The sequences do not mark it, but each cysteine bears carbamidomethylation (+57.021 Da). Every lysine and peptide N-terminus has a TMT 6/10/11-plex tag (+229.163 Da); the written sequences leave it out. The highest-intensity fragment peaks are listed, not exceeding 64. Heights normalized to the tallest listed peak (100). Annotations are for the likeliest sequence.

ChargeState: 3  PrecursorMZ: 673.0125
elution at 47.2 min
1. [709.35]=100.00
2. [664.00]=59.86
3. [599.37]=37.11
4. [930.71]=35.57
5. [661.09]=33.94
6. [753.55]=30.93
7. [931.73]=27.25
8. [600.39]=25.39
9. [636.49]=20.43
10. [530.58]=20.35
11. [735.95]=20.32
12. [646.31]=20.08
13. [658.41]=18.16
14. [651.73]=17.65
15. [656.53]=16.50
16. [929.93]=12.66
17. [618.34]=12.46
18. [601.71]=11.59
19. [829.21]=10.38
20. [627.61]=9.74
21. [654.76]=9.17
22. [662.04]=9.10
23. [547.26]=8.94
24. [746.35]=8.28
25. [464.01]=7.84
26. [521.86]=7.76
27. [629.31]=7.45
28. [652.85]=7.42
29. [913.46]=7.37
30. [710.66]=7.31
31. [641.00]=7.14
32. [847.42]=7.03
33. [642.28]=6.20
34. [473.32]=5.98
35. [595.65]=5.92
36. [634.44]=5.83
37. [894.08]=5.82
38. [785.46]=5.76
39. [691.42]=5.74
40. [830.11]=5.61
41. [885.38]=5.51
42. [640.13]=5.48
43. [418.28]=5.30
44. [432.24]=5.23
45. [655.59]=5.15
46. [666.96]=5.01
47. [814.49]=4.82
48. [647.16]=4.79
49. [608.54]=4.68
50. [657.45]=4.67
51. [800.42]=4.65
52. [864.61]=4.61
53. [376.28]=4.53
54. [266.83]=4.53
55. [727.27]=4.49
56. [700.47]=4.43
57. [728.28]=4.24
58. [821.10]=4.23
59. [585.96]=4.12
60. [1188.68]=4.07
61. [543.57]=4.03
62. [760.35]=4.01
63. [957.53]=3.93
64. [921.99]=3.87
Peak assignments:
b9²⁺	636.49
b11²⁺	735.95
b4	656.53
y5	618.34
b9-H2O²⁺	627.61
y4	547.26
y6	746.35
b7²⁺	521.86
y7	847.42
b5	785.46
y3	418.28
b4 isotope	657.45
b12²⁺	800.42
b13²⁺	864.61
b10²⁺	700.47
b8²⁺	585.96
b14²⁺	921.99
Hits: {"LTLVEQEQTQAEQDR": "90%"}
Error: -8.4 ppm; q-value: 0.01; Taxon: Mus musculus

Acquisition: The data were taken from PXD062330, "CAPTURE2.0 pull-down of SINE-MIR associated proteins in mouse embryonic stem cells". Species sampled: Mus musculus. Recorded for this sample: strain: embryonic stem cells; material: cells; extract: CAPTURE2.0 biotin pull-down (biotinylated dCas9 with MIR-targeting sgRNAs). The proteins underwent trypsin digestion. Data were collected with CID fragmentation on Orbitrap Eclipse. Fragment tolerance: 0.5 m/z.